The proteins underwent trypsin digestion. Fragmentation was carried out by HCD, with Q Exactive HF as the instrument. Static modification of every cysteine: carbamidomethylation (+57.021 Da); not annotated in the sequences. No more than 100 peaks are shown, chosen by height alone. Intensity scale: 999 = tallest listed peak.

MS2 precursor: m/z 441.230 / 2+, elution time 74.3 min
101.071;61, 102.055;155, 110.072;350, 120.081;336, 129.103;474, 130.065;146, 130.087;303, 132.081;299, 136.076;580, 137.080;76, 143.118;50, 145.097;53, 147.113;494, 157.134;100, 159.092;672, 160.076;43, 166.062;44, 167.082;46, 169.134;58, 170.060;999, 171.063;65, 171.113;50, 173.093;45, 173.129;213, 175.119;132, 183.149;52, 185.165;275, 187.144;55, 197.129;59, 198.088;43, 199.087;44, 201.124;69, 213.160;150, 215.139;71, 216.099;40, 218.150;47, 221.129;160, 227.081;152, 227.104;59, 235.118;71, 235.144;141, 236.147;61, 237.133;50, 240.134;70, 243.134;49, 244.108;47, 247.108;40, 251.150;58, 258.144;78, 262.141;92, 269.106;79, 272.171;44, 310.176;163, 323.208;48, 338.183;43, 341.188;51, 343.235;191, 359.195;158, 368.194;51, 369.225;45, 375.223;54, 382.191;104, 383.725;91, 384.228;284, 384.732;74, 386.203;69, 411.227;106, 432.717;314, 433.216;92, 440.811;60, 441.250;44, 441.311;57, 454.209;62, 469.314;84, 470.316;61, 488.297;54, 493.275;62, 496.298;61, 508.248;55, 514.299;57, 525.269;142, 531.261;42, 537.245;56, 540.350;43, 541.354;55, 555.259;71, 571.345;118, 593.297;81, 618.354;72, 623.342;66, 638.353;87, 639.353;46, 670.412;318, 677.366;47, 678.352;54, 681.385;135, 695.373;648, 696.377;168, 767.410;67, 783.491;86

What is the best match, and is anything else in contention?
WGINTYK
Match confidence: 0.99

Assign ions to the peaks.
129.103 (y1-H2O), 130.087 (y1-NH3), 136.076 (imm Y), 137.080 (imm Y isotope), 147.113 (y1), 159.092 (imm W), 244.108 (b2), 310.176 (y2), 386.203 (int GINT), 411.227 (y3), 432.717 (p-NH3^2+), 433.216 (p-NH3^2+ isotope), 454.209 (b4-NH3), 525.269 (y4), 555.259 (b5-NH3), 638.353 (y5), 639.353 (y5 isotope), 677.366 (y6-H2O), 678.352 (y6-NH3), 695.373 (y6), 696.377 (y6 isotope)

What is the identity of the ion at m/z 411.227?
Ion: y3. m/z: 411.227. Corresponds to the last 3 residues (TYK), charge 1+.